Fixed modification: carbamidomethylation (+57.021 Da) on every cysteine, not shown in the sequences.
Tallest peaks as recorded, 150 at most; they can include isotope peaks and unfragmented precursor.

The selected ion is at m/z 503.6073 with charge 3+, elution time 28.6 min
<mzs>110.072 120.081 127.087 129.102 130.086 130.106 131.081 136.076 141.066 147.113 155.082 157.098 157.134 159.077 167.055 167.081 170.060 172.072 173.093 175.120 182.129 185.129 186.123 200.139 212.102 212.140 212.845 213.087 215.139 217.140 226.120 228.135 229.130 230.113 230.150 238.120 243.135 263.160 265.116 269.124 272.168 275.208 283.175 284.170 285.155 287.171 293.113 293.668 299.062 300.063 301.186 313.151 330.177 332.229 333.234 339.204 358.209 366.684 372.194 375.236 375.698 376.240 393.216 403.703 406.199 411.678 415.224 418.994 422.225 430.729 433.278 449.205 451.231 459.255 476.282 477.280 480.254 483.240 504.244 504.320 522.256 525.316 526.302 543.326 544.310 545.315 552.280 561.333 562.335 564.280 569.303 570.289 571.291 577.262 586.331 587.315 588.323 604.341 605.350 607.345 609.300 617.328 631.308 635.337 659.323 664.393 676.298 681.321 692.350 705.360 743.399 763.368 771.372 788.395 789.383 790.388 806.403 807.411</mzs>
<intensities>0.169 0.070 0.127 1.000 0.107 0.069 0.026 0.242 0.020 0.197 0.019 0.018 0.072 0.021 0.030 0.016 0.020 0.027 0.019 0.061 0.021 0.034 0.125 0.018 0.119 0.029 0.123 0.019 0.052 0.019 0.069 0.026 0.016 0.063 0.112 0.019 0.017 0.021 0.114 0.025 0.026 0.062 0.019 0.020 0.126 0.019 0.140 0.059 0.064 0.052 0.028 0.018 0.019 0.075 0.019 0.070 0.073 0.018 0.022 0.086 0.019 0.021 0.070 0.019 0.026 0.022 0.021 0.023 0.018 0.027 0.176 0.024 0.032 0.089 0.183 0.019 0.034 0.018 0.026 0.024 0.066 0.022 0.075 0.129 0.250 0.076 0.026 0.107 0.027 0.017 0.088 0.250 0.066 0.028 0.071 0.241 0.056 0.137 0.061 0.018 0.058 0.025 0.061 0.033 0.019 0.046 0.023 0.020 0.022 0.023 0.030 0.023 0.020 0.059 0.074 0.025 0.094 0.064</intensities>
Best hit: unassigned
Measured neutral mass: 1507.800 Da

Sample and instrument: Organism(s): Dreissena polymorpha. Proteins were cut into peptides with trypsin. Spectra were acquired on Q Exactive HF.